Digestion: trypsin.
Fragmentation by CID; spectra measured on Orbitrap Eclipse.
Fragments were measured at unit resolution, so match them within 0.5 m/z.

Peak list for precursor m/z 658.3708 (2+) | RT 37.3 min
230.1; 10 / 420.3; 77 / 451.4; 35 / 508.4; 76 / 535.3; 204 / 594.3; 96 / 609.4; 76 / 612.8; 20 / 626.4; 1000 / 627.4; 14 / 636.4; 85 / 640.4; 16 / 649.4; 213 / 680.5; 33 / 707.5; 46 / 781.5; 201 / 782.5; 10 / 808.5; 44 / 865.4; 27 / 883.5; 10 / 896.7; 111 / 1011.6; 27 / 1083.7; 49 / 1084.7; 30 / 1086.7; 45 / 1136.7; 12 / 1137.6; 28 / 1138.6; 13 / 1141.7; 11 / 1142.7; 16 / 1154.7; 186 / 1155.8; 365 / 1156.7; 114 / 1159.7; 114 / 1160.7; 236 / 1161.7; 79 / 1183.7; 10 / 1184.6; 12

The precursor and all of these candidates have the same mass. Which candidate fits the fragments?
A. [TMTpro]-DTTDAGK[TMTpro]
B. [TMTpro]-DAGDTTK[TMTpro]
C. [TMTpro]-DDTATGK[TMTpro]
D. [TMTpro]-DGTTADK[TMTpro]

The peptide is [TMTpro]-DDTATGK[TMTpro] (C).

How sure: 99%
Peak identities:
b1: 420.3
y1: 451.4
y2: 508.4
b2: 535.3
y3: 609.4
b3: 636.4
parent-H2O(2+): 649.4
y4: 680.5
b4: 707.5
y5: 781.5
y5 iso1: 782.5
b5: 808.5
b6: 865.4
y6: 896.7